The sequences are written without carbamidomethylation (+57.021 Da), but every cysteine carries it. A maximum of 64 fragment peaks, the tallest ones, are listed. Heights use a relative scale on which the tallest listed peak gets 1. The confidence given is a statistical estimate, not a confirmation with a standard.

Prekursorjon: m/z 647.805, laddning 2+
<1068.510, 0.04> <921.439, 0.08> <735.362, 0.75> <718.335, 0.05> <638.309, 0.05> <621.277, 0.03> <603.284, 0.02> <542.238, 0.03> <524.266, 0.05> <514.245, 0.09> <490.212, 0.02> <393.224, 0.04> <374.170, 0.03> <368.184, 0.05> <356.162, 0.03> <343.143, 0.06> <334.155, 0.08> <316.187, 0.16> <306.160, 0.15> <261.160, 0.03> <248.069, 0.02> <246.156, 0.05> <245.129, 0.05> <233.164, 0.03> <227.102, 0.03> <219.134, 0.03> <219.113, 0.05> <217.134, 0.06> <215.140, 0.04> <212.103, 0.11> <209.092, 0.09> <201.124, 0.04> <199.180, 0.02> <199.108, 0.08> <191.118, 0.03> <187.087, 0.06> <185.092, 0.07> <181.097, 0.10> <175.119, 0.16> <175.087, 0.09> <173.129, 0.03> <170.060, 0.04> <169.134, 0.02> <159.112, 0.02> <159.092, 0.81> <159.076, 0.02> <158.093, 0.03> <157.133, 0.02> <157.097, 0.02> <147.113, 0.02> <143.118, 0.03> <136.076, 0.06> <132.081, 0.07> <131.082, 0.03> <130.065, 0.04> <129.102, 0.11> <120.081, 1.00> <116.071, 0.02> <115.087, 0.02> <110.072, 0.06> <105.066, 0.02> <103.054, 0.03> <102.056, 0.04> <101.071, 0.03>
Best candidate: EPFWPNMFAR
Conf.: 99%
Modifications: none | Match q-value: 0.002 | Observed mass: 1293.595 Da | Termini: one end was not made by the enzyme | Residues the ladder does not order: E1-P2
Fragment matches:
<1068.510, 0.04>(y8) <921.439, 0.08>(y7) <735.362, 0.75>(y6) <718.335, 0.05>(y6-NH3) <638.309, 0.05>(y5) <621.277, 0.03>(y5-NH3) <603.284, 0.02>(unassigned) <542.238, 0.03>(b4-H2O) <524.266, 0.05>(y4) <514.245, 0.09>(unassigned) <490.212, 0.02>(internal-PNMF) <393.224, 0.04>(y3) <374.170, 0.03>(b3) <368.184, 0.05>(y6++) <356.162, 0.03>(b3-H2O) <343.143, 0.06>(internal-PNM) <334.155, 0.08>(internal-FW) <316.187, 0.16>(unassigned) <306.160, 0.15>(internal-FW-CO) <261.160, 0.03>(unassigned) <248.069, 0.02>(unassigned) <246.156, 0.05>(y2) <245.129, 0.05>(internal-PF) <233.164, 0.03>(unassigned) <227.102, 0.03>(b2) <219.134, 0.03>(unassigned) <219.113, 0.05>(internal-FA) <217.134, 0.06>(internal-PF-CO) <215.140, 0.04>(unassigned) <212.103, 0.11>(internal-PN) <209.092, 0.09>(b2-H2O) <201.124, 0.04>(unassigned) <199.180, 0.02>(unassigned) <199.108, 0.08>(a2) <191.118, 0.03>(internal-FA-CO) <187.087, 0.06>(unassigned) <185.092, 0.07>(unassigned) <181.097, 0.10>(unassigned) <175.119, 0.16>(y1) <175.087, 0.09>(unassigned) <173.129, 0.03>(unassigned) <170.060, 0.04>(unassigned) <169.134, 0.02>(unassigned) <159.112, 0.02>(unassigned) <159.092, 0.81>(imm(W)) <159.076, 0.02>(unassigned) <158.093, 0.03>(y1-NH3) <157.133, 0.02>(unassigned) <157.097, 0.02>(unassigned) <147.113, 0.02>(unassigned) <143.118, 0.03>(unassigned) <136.076, 0.06>(unassigned) <132.081, 0.07>(unassigned) <131.082, 0.03>(unassigned) <130.065, 0.04>(unassigned) <129.102, 0.11>(unassigned) <120.081, 1.00>(imm(F)) <116.071, 0.02>(unassigned) <115.087, 0.02>(unassigned) <110.072, 0.06>(unassigned) <105.066, 0.02>(unassigned) <103.054, 0.03>(unassigned) <102.056, 0.04>(a1) <101.071, 0.03>(unassigned)

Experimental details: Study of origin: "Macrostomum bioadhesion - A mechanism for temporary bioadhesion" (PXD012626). The sample was obtained from Macrostomum lignano. Conditions of this sample: strain: DV1. Proteins were cut into peptides with trypsin. Spectra from Q Exactive, fragmentation method HCD.